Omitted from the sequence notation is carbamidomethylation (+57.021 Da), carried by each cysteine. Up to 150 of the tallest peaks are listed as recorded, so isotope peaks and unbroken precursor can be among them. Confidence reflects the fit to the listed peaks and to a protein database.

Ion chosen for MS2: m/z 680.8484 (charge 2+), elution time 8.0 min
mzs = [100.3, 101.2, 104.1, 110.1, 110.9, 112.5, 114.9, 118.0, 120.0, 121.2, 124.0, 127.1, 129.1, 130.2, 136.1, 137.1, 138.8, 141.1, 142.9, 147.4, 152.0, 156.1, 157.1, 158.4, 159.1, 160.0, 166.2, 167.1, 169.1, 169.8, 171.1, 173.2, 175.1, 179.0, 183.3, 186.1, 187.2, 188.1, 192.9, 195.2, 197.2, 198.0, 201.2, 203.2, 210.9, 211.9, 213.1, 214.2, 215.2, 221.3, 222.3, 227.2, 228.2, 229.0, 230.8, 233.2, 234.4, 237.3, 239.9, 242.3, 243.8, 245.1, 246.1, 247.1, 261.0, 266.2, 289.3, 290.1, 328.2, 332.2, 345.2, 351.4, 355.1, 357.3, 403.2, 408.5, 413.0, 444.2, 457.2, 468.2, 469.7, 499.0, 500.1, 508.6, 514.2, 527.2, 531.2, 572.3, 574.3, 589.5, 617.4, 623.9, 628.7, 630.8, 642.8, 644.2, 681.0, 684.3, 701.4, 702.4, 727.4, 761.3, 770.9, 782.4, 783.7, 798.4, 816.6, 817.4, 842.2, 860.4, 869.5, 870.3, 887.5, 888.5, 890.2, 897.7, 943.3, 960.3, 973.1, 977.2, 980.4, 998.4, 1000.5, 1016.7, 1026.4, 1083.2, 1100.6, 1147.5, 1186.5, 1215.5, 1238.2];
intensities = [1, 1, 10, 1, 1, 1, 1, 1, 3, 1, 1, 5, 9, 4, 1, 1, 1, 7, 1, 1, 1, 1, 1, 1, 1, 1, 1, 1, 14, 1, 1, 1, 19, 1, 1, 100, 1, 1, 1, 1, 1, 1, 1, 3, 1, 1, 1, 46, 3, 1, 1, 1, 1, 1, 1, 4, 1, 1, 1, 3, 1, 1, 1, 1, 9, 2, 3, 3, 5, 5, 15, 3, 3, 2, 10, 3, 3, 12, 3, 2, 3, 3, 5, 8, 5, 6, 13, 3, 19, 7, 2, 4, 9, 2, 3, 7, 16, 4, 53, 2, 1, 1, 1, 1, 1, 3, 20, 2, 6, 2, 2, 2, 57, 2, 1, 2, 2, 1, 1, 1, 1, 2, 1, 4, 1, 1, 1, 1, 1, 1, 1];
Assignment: NVMEADGIKLDR 99%
PTMs: none; Mass error: +0.4 ppm; Backbone bonds with an ion: 10 of 11; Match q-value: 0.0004; Observed mass: 1359.682 Da
Labelled peaks:
175.1: y1
290.1: y2
403.2: y3
531.2: y4
701.4: y6
351.4: y6²⁺
816.6: y7
887.5: y8
444.2: y8²⁺
1016.7: y9
574.3: y10²⁺
623.9: y11²⁺
214.2: b2
345.2: b3
798.4: y7-H2O
869.5: y8-H2O
328.2: b3-NH3
457.2: b4-NH3
527.2: b5-H2O
186.1: a2
104.1: imm(M)
702.4: y6 13C
817.4: y7 13C
888.5: y8 13C

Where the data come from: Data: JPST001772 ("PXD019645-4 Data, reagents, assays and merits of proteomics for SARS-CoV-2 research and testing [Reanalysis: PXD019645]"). The enzyme used for digestion was trypsin. Instrument = Orbitrap Fusion Lumos. Fragment tolerance: 0.5 m/z.